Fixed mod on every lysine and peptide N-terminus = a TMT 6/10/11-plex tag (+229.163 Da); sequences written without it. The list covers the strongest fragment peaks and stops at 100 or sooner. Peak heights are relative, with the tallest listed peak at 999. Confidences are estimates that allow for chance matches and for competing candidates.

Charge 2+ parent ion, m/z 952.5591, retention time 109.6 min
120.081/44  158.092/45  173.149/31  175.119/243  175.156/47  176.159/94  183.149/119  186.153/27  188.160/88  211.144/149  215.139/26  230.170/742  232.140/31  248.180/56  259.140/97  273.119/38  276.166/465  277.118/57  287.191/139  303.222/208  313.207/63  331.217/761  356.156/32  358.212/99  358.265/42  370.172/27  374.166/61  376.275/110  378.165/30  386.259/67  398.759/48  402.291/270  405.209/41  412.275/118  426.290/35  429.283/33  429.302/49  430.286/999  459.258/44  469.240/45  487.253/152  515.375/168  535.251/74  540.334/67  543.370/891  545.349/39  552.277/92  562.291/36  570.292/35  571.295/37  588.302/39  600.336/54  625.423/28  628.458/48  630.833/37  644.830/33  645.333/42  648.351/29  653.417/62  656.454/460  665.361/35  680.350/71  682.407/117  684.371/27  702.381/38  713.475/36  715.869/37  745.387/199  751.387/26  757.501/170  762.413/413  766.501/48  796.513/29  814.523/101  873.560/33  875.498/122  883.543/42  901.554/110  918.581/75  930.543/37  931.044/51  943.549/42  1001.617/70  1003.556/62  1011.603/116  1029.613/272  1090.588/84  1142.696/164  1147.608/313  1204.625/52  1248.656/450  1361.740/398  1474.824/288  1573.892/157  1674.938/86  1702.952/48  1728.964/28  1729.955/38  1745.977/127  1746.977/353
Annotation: {"175.119": "y(1)", "276.166": "y(2)", "405.209": "y(3)", "552.277": "y(4)", "665.361": "y(5)", "762.413": "y(6)", "875.498": "y(7)", "1003.556": "y(8)", "1090.588": "y(9)", "1147.608": "y(10)", "1248.656": "y(11)", "1361.740": "y(12)", "1474.824": "y(13)", "1573.892": "y(14)", "331.217": "b(1)", "430.286": "b(2)", "543.370": "b(3)", "656.454": "b(4)", "757.501": "b(5)", "814.523": "b(6)", "901.554": "b(7)", "1029.613": "b(8)", "1142.696": "b(9)", "158.092": "y(1)-NH3", "259.140": "y(2)-NH3", "535.251": "y(4)-NH3", "745.387": "y(6)-NH3", "412.275": "b(2)-H2O", "796.513": "b(6)-H2O", "883.543": "b(7)-H2O", "1011.603": "b(8)-H2O", "303.222": "a(1)", "402.291": "a(2)", "515.375": "a(3)", "628.458": "a(4)", "873.560": "a(7)", "1001.617": "a(8)", "943.549": "parent-H2O++", "183.149": "int IP-CO", "211.144": "int IP", "215.139": "int IT", "273.119": "int GSQ", "277.118": "int FE", "358.212": "int PIF", "374.166": "int TGSQ", "378.165": "int FET", "487.253": "int PIFE", "588.302": "int PIFET", "120.081": "Imm-F", "230.170": "whole tag"}
Best hit: TVIITGSQIPIFETR (0.99)
Theoretical neutral mass: 1903.0982 Da | Mass error: +2.9 ppm | Intensity explained: 78% | Bond coverage: 14 of 14 | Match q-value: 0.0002 | Source protein: asparaginase (CG-6428, Q9W4N6) | Species: Drosophila melanogaster | Order taken from the database: none

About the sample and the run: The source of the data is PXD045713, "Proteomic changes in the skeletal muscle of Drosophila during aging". Taxon: Drosophila melanogaster. Sample details: run type: fraction series; strain: w1118; material: thorax (skeletal muscle), male; mixed conditions: age 1 week and 8 weeks; fraction: 8. For digestion, trypsin was used. Note that the data were acquired on Orbitrap Fusion with HCD fragmentation.